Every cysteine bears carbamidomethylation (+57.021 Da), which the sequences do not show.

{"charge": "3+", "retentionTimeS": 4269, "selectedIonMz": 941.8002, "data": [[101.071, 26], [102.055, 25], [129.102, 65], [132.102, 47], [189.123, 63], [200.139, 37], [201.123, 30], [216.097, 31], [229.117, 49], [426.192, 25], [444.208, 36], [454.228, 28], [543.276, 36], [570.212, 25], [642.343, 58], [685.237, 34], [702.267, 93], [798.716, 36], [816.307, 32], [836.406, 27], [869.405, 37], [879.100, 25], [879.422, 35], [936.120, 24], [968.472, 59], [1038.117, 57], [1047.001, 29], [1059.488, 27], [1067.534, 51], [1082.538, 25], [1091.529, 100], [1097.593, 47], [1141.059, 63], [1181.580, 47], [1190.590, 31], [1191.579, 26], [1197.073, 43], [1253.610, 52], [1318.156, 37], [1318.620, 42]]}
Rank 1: LDSQVYGDHTSQITKEHLEPNLEGL [0.90]
PTMs: none
Calculated monoisotopic mass: 2822.3723 Da
Mass error: +2.3 ppm
Bond coverage: 8 of 24
Measured neutral mass: 2822.379 Da
Termini: one end was not made by the enzyme
Matched peaks:
mz,ion
101.071,Imm-Q
102.055,Imm-E
132.102,y1+
189.123,y2+
201.123,a2+
216.097,int(SQ)
229.117,b2+
426.192,b4-H2O+
444.208,b4+
454.228,int(LEPN)
543.276,b5+
642.343,y6+
936.120,parent-NH3+++
1091.529,b19++
1141.059,y20++
1181.580,y21-H2O++
1190.590,y21++
1197.073,b21++
1253.610,b22++

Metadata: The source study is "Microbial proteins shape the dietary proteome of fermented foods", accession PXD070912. Sample details: material: tempeh; extract: SDS lysate, S-Trap tryptic peptides. Digestion: trypsin. Fragmentation by HCD; spectra measured on Orbitrap Exploris 480.